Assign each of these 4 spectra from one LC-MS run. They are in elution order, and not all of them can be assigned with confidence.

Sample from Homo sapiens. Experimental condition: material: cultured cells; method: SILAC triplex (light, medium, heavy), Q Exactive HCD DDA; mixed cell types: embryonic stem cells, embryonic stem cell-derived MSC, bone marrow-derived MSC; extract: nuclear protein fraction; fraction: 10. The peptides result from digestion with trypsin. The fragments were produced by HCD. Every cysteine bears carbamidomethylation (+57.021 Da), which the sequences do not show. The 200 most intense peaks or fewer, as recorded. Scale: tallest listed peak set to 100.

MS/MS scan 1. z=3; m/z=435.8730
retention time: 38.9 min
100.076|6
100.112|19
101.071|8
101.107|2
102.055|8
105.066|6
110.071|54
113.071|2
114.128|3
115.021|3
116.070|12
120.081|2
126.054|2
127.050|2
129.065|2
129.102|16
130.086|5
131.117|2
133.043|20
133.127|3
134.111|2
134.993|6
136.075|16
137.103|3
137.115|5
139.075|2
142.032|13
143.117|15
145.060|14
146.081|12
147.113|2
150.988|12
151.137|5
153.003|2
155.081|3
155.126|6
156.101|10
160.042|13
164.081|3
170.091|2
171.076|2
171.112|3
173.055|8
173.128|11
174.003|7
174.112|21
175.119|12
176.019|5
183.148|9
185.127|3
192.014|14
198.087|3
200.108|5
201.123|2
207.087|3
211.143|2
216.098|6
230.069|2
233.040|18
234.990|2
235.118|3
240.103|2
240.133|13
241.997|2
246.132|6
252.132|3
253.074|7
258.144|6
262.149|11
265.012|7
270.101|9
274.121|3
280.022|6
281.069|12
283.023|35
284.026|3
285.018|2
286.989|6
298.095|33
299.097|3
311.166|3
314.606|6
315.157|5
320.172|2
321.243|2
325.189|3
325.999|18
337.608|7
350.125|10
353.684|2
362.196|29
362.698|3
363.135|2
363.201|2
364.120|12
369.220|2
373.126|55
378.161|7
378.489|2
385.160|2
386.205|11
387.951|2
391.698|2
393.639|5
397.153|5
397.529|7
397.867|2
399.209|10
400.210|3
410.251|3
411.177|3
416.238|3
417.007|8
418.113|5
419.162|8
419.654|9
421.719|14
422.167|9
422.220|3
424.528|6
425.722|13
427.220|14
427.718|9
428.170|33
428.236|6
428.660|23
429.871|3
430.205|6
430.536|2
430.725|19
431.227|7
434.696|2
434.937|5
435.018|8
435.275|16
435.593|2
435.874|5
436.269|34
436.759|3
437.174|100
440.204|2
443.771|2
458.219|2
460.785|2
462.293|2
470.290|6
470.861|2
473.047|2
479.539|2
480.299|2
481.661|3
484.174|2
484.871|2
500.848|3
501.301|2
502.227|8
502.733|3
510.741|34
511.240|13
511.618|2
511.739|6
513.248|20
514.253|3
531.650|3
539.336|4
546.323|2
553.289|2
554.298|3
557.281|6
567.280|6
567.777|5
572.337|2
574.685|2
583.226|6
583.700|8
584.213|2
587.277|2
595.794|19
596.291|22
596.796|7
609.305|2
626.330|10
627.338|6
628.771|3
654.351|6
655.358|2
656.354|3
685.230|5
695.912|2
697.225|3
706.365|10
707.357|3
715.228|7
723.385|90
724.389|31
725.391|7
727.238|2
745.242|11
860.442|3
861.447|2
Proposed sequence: N(deam)GLCHPLNHSR
Est. probability: 99%
Interpreted peaks:
- 175.119: y1 +R
- 262.149: y2 +S
- 399.209: y3 +H
- 200.108: y3 2+
- 513.248: y4 +N
- 626.330: y5 +L
- 723.385: y6 +P
- 362.196: y6 2+
- 860.442: y7 +H
- 430.725: y7 2+
- 510.741: y8 2+ +C
- 567.280: y9 2+ +L
- 595.794: y10 2+ +G
- 397.529: y10 3+
- 173.055: b2 +N(deam)G
- 583.226: b5 +LCH
- 609.305: y5-NH3
- 706.365: y6-NH3
- 353.684: y6-NH3 2+
- 421.719: y7-H2O 2+
- 502.227: y8-NH3 2+
- 587.277: y10-NH3 2+
- 145.060: a2
- 258.144: a3
- 429.871: precursor-H2O 3+
- 435.874: precursor 3+
- 411.177: internal LCH
- 110.071: Imm-H
- 133.043: Imm-C(cam)
- 362.698: y6 2+ isotope
- 363.201: y6 2+ 2nd isotope
- 397.867: y10 3+ isotope
- 400.210: y3 isotope
- 422.220: y7-H2O 2+ isotope
- 431.227: y7 2+ isotope
- 502.733: y8-NH3 2+ isotope
- 511.240: y8 2+ isotope
- 511.739: y8 2+ 2nd isotope
- 514.253: y4 isotope
- 567.777: y9 2+ isotope
- 596.291: y10 2+ isotope
- 596.796: y10 2+ 2nd isotope
- 627.338: y5 isotope
- 724.389: y6 isotope
- 725.391: y6 2nd isotope
- 861.447: y7 isotope

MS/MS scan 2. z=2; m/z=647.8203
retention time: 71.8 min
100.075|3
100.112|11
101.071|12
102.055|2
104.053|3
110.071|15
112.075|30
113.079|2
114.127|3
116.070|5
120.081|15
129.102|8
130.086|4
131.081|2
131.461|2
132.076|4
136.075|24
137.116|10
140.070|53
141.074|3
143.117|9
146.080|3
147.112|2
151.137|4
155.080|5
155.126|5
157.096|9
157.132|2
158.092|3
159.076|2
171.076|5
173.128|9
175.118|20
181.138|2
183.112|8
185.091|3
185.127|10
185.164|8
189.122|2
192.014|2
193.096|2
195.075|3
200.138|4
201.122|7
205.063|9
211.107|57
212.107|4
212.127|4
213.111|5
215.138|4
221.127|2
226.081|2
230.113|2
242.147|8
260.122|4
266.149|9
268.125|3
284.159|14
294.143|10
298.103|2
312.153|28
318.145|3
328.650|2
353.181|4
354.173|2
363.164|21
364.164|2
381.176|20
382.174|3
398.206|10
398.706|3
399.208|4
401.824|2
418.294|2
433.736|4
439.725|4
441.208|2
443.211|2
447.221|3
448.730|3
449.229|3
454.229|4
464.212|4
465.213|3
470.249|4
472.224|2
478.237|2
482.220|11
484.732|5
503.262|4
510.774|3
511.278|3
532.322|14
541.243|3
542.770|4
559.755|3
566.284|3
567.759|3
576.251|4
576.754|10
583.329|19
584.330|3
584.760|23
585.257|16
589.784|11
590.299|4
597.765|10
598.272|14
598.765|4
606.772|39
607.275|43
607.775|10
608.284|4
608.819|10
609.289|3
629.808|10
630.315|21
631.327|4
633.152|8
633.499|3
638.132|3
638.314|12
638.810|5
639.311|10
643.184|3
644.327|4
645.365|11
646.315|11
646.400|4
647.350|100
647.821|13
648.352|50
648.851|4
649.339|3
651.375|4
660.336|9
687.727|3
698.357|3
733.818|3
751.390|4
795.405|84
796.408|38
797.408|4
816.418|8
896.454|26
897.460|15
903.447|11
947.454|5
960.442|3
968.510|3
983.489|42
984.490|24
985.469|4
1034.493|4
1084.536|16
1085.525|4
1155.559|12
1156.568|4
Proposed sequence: (ac)-PATSTPDLASHR
Est. probability: 99%
Interpreted peaks:
- 175.118: y1 +R
- 470.249: y4 +ASH
- 583.329: y5 +L
- 698.357: y6 +D
- 795.405: y7 +P
- 398.206: y7 2+
- 896.454: y8 +T
- 448.730: y8 2+
- 983.489: y9 +S
- 1084.536: y10 +T
- 542.770: y10 2+
- 1155.559: y11 +A
- 140.070: b1 +(ac)-P
- 211.107: b2 +A
- 312.153: b3 +T
- 158.092: y1-NH3
- 439.725: y8-H2O 2+
- 193.096: b2-H2O
- 294.143: b3-H2O
- 381.176: b4-H2O
- 482.220: b5-H2O
- 112.075: a1
- 183.112: a2
- 284.159: a3
- 647.821: precursor 2+
- 131.081: internal AS-CO
- 157.132: internal LA-CO
- 159.076: internal AS
- 185.127: internal LA
- 260.122: internal ATS
- 110.071: Imm-H
- 113.079: a1 isotope
- 141.074: b1 isotope
- 398.706: y7 2+ isotope
- 449.229: y8 2+ isotope
- 584.330: y5 isotope
- 796.408: y7 isotope
- 797.408: y7 2nd isotope
- 897.460: y8 isotope
- 984.490: y9 isotope
- 1156.568: y11 isotope

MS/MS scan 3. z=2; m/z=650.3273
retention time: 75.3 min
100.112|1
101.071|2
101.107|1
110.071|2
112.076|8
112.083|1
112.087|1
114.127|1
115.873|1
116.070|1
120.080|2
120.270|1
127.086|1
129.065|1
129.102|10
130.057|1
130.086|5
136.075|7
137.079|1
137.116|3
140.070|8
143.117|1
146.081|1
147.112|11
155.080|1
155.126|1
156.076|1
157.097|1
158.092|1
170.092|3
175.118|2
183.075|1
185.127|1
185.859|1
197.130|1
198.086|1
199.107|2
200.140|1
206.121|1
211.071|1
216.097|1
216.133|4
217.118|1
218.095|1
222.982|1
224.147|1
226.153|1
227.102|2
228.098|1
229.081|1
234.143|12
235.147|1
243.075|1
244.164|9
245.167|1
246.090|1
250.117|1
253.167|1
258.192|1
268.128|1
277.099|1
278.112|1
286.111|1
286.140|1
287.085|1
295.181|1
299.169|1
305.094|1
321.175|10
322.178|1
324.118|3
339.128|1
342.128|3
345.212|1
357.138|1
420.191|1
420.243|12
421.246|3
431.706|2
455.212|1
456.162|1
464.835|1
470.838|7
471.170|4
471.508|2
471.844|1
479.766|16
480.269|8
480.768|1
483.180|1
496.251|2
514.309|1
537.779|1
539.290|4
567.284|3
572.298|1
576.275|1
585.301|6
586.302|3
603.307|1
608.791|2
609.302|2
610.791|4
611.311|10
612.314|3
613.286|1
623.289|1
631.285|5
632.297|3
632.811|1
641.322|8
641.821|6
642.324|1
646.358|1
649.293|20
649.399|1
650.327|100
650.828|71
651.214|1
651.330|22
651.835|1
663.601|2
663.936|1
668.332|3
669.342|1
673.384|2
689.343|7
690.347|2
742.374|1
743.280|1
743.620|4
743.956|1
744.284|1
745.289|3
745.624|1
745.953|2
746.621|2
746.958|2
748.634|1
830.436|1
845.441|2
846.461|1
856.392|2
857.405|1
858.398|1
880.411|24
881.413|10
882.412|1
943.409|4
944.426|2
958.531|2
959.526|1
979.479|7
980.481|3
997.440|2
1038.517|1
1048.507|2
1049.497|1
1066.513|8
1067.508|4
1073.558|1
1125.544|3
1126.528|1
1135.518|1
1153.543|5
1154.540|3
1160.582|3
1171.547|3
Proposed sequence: (ac)-PSDLRPGDVSSK
Est. probability: 99%
Interpreted peaks:
- 147.112: y1 +K
- 234.143: y2 +S
- 321.175: y3 +S
- 420.243: y4 +V
- 689.343: y7 +PGD
- 845.441: y8 +R
- 958.531: y9 +L
- 479.766: y9 2+
- 1073.558: y10 +D
- 1160.582: y11 +S
- 140.070: b1 +(ac)-P
- 227.102: b2 +S
- 342.128: b3 +D
- 455.212: b4 +L
- 611.311: b5 +R
- 880.411: b8 +PGD
- 979.479: b9 +V
- 1066.513: b10 +S
- 1153.543: b11 +S
- 129.102: y1-H2O
- 130.086: y1-NH3
- 216.133: y2-H2O
- 217.118: y2-NH3
- 324.118: b3-H2O
- 431.706: b8-H2O 2+
- 1048.507: b10-H2O
- 112.076: a1
- 199.107: a2
- 1038.517: a10
- 1125.544: a11
- 641.322: precursor-H2O 2+
- 650.327: precursor 2+
- 127.086: internal PG-CO
- 155.080: internal PG
- 101.107: Imm-K
- 112.087: Imm-R-NH3
- 235.147: y2 isotope
- 322.178: y3 isotope
- 421.246: y4 isotope
- 480.269: y9 2+ isotope
- 480.768: y9 2+ 2nd isotope
- 612.314: b5 isotope
- 641.821: precursor-H2O 2+ isotope
- 642.324: precursor-H2O 2+ 2nd isotope
- 650.828: precursor 2+ isotope
- 651.330: precursor 2+ 2nd isotope
- 651.835: precursor 2+ 3rd isotope
- 690.347: y7 isotope
- 881.413: b8 isotope
- 882.412: b8 2nd isotope
- 959.526: y9 isotope
- 980.481: b9 isotope
- 1067.508: b10 isotope
- 1154.540: b11 isotope

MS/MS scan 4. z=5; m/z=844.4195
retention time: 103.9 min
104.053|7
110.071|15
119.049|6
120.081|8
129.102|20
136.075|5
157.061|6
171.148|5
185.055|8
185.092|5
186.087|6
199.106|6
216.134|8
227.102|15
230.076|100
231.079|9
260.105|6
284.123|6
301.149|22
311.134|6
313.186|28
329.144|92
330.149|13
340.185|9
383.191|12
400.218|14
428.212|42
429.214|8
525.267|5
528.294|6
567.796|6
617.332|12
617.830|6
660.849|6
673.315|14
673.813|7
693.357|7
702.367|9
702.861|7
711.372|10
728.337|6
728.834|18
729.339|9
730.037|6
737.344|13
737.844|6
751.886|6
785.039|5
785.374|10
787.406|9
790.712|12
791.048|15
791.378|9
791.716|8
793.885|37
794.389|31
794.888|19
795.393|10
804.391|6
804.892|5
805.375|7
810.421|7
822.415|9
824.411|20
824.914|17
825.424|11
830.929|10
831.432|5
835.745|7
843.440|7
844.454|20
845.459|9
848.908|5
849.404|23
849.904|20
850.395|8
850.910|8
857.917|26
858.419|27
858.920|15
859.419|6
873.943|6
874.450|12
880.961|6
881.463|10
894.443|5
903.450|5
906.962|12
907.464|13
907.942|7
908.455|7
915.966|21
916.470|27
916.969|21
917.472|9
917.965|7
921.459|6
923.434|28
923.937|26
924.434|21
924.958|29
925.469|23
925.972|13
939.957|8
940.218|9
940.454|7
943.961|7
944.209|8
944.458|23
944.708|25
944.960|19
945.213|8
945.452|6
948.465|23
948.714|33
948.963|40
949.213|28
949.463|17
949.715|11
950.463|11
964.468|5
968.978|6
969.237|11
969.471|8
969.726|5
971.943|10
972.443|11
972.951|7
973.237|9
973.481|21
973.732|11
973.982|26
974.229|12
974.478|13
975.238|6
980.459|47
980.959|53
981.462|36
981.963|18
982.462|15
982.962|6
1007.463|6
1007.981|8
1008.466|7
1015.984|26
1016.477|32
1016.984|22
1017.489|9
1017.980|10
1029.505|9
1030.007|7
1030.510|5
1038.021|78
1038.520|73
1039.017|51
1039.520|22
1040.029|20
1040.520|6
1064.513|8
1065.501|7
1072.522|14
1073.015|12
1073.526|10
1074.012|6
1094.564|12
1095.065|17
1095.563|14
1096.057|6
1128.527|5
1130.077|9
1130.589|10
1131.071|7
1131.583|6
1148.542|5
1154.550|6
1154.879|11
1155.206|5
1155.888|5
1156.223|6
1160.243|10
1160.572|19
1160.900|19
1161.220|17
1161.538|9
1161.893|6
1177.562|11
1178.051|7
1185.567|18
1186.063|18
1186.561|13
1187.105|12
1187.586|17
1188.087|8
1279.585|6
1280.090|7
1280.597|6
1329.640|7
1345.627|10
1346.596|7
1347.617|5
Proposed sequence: N(deam)NVVPSKPGASAISHTVSTPELANMQLQGSHNYSTAHMLK
Est. probability: 50%
Could also be: NN(deam)VVPSKPGASAISHTVSTPELANMQLQGSHNYSTAHMLK - 40%
Positional isomers that this scan does not fully resolve.
Interpreted peaks, assuming the first:
- 528.294: y4
- 787.406: y7 +STA
- 1064.513: y9 +NY
- 1345.627: y12 +GSH
- 673.315: y12 2+
- 737.344: y13 2+ +Q
- 793.885: y14 2+ +L
- 857.917: y15 2+ +Q
- 923.434: y16 2+ +M
- 980.459: y17 2+ +N
- 1015.984: y18 2+ +A
- 1072.522: y19 2+ +L
- 1185.567: y21 2+ +PE
- 790.712: y21 3+
- 1160.243: y33 3+
- 230.076: b2 +N(deam)N
- 329.144: b3 +V
- 428.212: b4 +V
- 525.267: b5 +P
- 830.929: b17 2+
- 874.450: b18 2+ +S
- 1038.021: b21 2+ +TPE
- 1094.564: b22 2+ +L
- 730.037: b22 3+
- 1130.077: b23 2+ +A
- 1187.105: b24 2+ +N
- 129.102: y1-H2O
- 728.337: y13-H2O 2+
- 728.834: y13-NH3 2+
- 785.374: y14-NH3 2+
- 848.908: y15-H2O 2+
- 849.404: y15-NH3 2+
- 971.943: y17-NH3 2+
- 1007.463: y18-NH3 2+
- 1128.527: y20-NH3 2+
- 311.134: b3-H2O
- 948.465: b10-NH3
- 822.415: b17-NH3 2+
- 915.966: b19-H2O 2+
- 916.470: b19-NH3 2+
- 1029.505: b21-NH3 2+
- 301.149: a3
- 400.218: a4
- 185.092: internal PS
- 186.087: internal AN
- 199.106: internal TP
- 216.134: internal SK
- 227.102: internal PE
- 260.105: internal MQ
- 313.186: internal NVV
- 340.185: internal PEL
- 104.053: Imm-M
- 110.071: Imm-H
- 136.075: Imm-Y
- 231.079: b2 isotope
- 330.149: b3 isotope
- 429.214: b4 isotope
- 673.813: y12 2+ isotope
- 729.339: y13-NH3 2+ isotope
- 737.844: y13 2+ isotope
- 791.048: y21 3+ isotope
- 791.378: y21 3+ 2nd isotope
- 791.716: y21 3+ 3rd isotope
- 794.389: y14 2+ isotope
- 794.888: y14 2+ 2nd isotope
- 795.393: y14 2+ 3rd isotope
- 831.432: b17 2+ isotope
- 849.904: y15-NH3 2+ isotope
- 858.419: y15 2+ isotope
- 858.920: y15 2+ 2nd isotope
- 859.419: y15 2+ 3rd isotope
- 916.969: b19-NH3 2+ isotope
- 917.472: b19-NH3 2+ 2nd isotope
- 917.965: b19-NH3 2+ 3rd isotope
- 923.937: y16 2+ isotope
- 924.434: y16 2+ 2nd isotope
- 972.443: y17-NH3 2+ isotope
- 972.951: y17-NH3 2+ 2nd isotope
- 980.959: y17 2+ isotope
- 981.462: y17 2+ 2nd isotope
- 981.963: y17 2+ 3rd isotope
- 1016.477: y18 2+ isotope
- 1016.984: y18 2+ 2nd isotope
- 1017.489: y18 2+ 3rd isotope
- 1030.007: b21-NH3 2+ isotope
- 1030.510: b21-NH3 2+ 2nd isotope
- 1038.520: b21 2+ isotope
- 1039.017: b21 2+ 2nd isotope
- 1039.520: b21 2+ 3rd isotope
- 1073.015: y19 2+ isotope
- 1073.526: y19 2+ 2nd isotope
- 1095.065: b22 2+ isotope
- 1095.563: b22 2+ 2nd isotope
- 1096.057: b22 2+ 3rd isotope
- 1160.572: y33 3+ isotope
- 1160.900: y33 3+ 2nd isotope
- 1186.063: y21 2+ isotope
- 1186.561: y21 2+ 2nd isotope